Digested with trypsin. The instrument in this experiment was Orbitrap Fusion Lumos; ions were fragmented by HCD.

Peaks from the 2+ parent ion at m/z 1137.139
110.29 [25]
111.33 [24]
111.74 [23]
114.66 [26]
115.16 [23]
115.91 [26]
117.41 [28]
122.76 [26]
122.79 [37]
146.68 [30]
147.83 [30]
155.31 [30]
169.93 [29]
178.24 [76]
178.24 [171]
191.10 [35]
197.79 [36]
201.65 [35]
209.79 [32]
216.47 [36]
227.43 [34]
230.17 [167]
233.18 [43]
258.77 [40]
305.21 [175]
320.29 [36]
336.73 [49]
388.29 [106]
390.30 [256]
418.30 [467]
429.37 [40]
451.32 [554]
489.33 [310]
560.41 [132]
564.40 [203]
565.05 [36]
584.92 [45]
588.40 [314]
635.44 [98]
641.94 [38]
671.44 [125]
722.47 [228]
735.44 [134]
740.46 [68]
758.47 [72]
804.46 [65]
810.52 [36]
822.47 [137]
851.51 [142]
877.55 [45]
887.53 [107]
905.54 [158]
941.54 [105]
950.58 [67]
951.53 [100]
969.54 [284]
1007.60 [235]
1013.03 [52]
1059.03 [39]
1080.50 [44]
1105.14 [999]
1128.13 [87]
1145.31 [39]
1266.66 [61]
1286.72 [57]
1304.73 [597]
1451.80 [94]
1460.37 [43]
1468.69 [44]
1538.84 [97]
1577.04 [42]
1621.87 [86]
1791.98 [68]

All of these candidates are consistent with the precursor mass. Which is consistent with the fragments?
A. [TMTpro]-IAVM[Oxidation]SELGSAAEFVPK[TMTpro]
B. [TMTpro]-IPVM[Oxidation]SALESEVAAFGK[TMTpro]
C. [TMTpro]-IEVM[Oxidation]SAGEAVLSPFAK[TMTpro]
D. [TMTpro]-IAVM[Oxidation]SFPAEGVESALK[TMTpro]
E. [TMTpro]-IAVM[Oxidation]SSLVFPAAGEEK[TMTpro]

Option D: [TMTpro]-IAVM[Oxidation]SFPAEGVESALK[TMTpro].

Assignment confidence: 0.99
Peak assignments: {"y1": 451.32, "y2": 564.40, "y3": 635.44, "y4": 722.47, "y5": 851.51, "y6": 950.58, "y7": 1007.60, "y10": 1304.73, "y11": 1451.80, "y12": 1538.84, "b1": 418.30, "b2": 489.33, "b3": 588.40, "b4": 735.44, "b5": 822.47, "b6": 969.54, "b9": 1266.66, "y10-H2O": 1286.72, "y13-CH4SO": 1621.87, "y15-CH4SO": 1791.98, "b4-CH4SO": 671.44, "b5-CH4SO": 758.47, "b5-H2O": 804.46, "b6-CH4SO": 905.54, "b6-H2O": 951.53, "a1": 390.30, "a3": 560.41, "a6": 941.54, "parent-CH4SO++": 1105.14, "parent-H2O++": 1128.13, "tag ion": 305.21}